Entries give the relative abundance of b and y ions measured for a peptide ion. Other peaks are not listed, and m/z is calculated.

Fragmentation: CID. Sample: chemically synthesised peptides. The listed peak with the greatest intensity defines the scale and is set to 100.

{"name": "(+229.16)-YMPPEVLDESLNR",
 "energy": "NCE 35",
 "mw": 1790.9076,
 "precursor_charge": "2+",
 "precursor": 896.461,
 "m_z": [393.23, 473.25, 489.28, 524.27, 618.32, 621.33, 634.83, 733.35, 846.43, 847.42, 945.50, 946.49, 1059.57, 1074.54, 1171.60, 1174.60, 1268.65, 1303.64, 1399.69, 1617.80],
 "I": [43, 3, 14, 57, 49, 3, 8, 5, 8, 14, 11, 14, 5, 5, 14, 38, 100, 8, 19, 3],
 "annotation": ["b1", "y8(2+)", "y4", "b2", "y5", "b3", "y11(2+)", "y6", "y7", "b5", "y8", "b6", "b7", "y9", "y10", "b8", "y11", "b9", "y12", "b12"]}

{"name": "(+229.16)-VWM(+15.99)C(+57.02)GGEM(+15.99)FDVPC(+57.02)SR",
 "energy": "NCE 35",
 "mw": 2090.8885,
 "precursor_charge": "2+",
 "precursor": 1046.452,
 "m_z": [329.24, 515.32, 519.23, 618.30, 662.35, 715.78, 733.33, 789.30, 822.38, 879.41, 880.40, 882.34, 936.43, 1027.43, 1065.47, 1212.50, 1213.50, 1270.52, 1359.57, 1430.55, 1474.60, 1573.67, 1577.59, 1763.66],
 "I": [5, 6, 32, 100, 3, 2, 5, 1, 2, 2, 4, 1, 5, 5, 6, 2, 2, 4, 2, 3, 32, 14, 2, 3],
 "annotation": ["b1", "b2", "y4", "y5", "b3", "y12(2+)", "y6", "y13(2+)", "b4", "b5", "y7", "y14(2+)", "b6", "y8", "b7", "b8", "y10", "y11", "b9", "y12", "b10", "b11", "y13", "y14"]}

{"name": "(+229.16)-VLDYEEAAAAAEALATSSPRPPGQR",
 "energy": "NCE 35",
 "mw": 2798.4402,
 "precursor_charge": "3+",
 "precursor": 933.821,
 "m_z": [329.24, 404.23, 442.32, 447.75, 457.25, 491.26, 541.79, 554.30, 557.35, 577.31, 633.85, 669.37, 710.41, 720.41, 733.89, 769.41, 804.93, 807.46, 840.44, 849.46, 875.96, 894.49, 911.48, 976.00, 978.50, 981.52, 1040.52, 1049.54, 1082.57, 1120.57, 1122.06, 1123.58, 1153.61, 1172.11, 1179.57, 1191.61, 1220.63, 1236.11, 1249.14, 1262.65, 1266.69, 1313.17, 1333.68, 1337.73, 1462.73, 1533.76, 1537.81, 1717.88],
 "I": [9, 1, 7, 1, 3, 6, 1, 21, 27, 1, 4, 10, 2, 10, 5, 3, 3, 8, 17, 11, 8, 14, 30, 12, 12, 1, 11, 9, 5, 14, 100, 24, 4, 5, 27, 12, 3, 53, 8, 5, 2, 11, 4, 3, 5, 2, 1, 2],
 "annotation": ["b1", "y7(2+)", "b2", "y8(2+)", "y4", "y9(2+)", "y10(2+)", "y5", "b3", "y11(2+)", "y12(2+)", "y13(2+)", "y6", "b4", "y14(2+)", "y15(2+)", "y16(2+)", "y7", "y17(2+)", "b5", "y18(2+)", "y8", "y19(2+)", "y20(2+)", "b6", "y9", "y21(2+)", "b7", "y10", "b8", "y22(2+)", "b20(2+)", "y11", "b21(2+)", "y23(2+)", "b9", "b22(2+)", "y24(2+)", "b23(2+)", "b10", "y12", "b24(2+)", "b11", "y13", "b12", "b13", "y15", "b15"]}

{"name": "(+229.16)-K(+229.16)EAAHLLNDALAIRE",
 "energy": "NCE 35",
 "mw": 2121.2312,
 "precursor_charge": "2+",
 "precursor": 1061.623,
 "m_z": [417.25, 488.28, 587.43, 601.37, 611.39, 668.37, 672.40, 716.47, 725.92, 761.44, 787.51, 817.99, 853.50, 858.54, 901.47, 910.05, 988.10, 995.60, 1014.56, 1108.69, 1127.64, 1221.77, 1264.70, 1335.74, 1406.78, 1450.84, 1521.88, 1535.82, 1634.96, 1706.00, 1819.08],
 "I": [1, 4, 18, 4, 7, 5, 100, 25, 31, 24, 23, 18, 22, 22, 13, 6, 19, 26, 16, 15, 13, 12, 21, 22, 23, 89, 3, 14, 4, 3, 3],
 "annotation": ["y3", "y4", "b1", "y5", "b7(2+)", "y12(2+)", "y6", "b2", "b9(2+)", "b10(2+)", "b3", "b11(2+)", "b12(2+)", "b4", "y8", "b13(2+)", "b14(2+)", "b5", "y9", "b6", "y10", "b7", "y11", "y12", "y13", "b9", "b10", "y14", "b11", "b12", "b13"]}

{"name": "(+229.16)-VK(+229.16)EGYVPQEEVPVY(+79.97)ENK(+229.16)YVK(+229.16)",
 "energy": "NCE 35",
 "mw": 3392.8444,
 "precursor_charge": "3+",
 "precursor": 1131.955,
 "m_z": [329.24, 376.28, 436.78, 475.34, 498.34, 518.32, 555.36, 567.85, 616.38, 619.88, 638.41, 680.41, 686.50, 741.39, 744.93, 790.93, 809.45, 815.54, 839.45, 858.98, 872.56, 888.99, 907.51, 953.51, 957.04, 995.67, 1018.03, 1035.62, 1078.56, 1082.06, 1109.71, 1134.69, 1143.08, 1180.12, 1200.10, 1238.75, 1261.65, 1290.16, 1354.68, 1359.80, 1378.73, 1460.26, 1481.78, 1488.85, 1509.80, 1533.31, 1580.85, 1617.89, 1677.90, 1716.96, 1776.97, 1906.01],
 "I": [2, 25, 1, 5, 4, 10, 12, 11, 6, 5, 8, 9, 8, 11, 15, 25, 34, 13, 100, 43, 10, 31, 3, 7, 13, 5, 8, 54, 36, 30, 28, 29, 2, 4, 1, 6, 3, 23, 1, 9, 6, 8, 6, 6, 13, 4, 14, 21, 27, 37, 1, 2],
 "annotation": ["b1", "y1", "b4(2+)", "y2", "y4(2+)", "b5(2+)", "y5(2+)", "b6(2+)", "b7(2+)", "y6(2+)", "y3", "b8(2+)", "b2", "y7(2+)", "b9(2+)", "y8(2+)", "b10(2+)", "b3", "y9(2+)", "b11(2+)", "b4", "y10(2+)", "b12(2+)", "y11(2+)", "b13(2+)", "y4", "y12(2+)", "b5", "b14(2+)", "y13(2+)", "y5", "b6", "b15(2+)", "y15(2+)", "b16(2+)", "y6", "y16(2+)", "y17(2+)", "y18(2+)", "b8", "b17(2+)", "b18(2+)", "y7", "b9", "b19(2+)", "y19(2+)", "y8", "b10", "y9", "b11", "y10", "y11"]}

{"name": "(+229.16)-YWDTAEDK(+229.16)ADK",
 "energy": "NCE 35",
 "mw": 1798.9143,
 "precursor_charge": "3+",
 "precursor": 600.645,
 "m_z": [262.14, 333.18, 345.72, 393.23, 403.23, 467.76, 503.27, 553.80, 579.31, 611.31, 690.43, 694.34, 704.35, 734.38, 769.90, 795.39, 805.46, 827.41, 866.42, 934.50, 995.47, 1005.54, 1110.49],
 "I": [7, 7, 20, 4, 17, 16, 13, 72, 55, 1, 17, 56, 7, 40, 43, 33, 11, 100, 15, 5, 9, 1, 13],
 "annotation": ["y2", "y3", "y4(2+)", "b1", "y5(2+)", "y6(2+)", "y7(2+)", "y8(2+)", "b2", "y9(2+)", "y4", "b3", "y10(2+)", "b8(2+)", "b9(2+)", "b4", "y5", "b10(2+)", "b5", "y6", "b6", "y7", "b7"]}

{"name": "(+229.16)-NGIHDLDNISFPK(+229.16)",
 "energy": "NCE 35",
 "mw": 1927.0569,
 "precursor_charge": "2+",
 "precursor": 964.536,
 "m_z": [344.21, 376.28, 401.23, 473.33, 497.76, 514.32, 554.78, 611.32, 620.40, 651.38, 654.84, 707.43, 764.42, 766.40, 776.90, 792.93, 820.51, 879.49, 934.56, 994.52, 1049.58, 1108.56, 1162.67, 1221.64, 1277.69, 1308.67, 1414.75, 1455.74, 1527.84, 1552.80, 1584.86],
 "I": [7, 12, 17, 100, 1, 22, 3, 2, 17, 20, 1, 42, 5, 79, 1, 2, 10, 16, 83, 71, 16, 18, 52, 27, 19, 10, 23, 27, 2, 2, 5],
 "annotation": ["b1", "y1", "b2", "y2", "b7(2+)", "b3", "b8(2+)", "b9(2+)", "y3", "b4", "b10(2+)", "y4", "y11(2+)", "b5", "b12(2+)", "y12(2+)", "y5", "b6", "y6", "b7", "y7", "b8", "y8", "b9", "y9", "b10", "y10", "b11", "y11", "b12", "y12"]}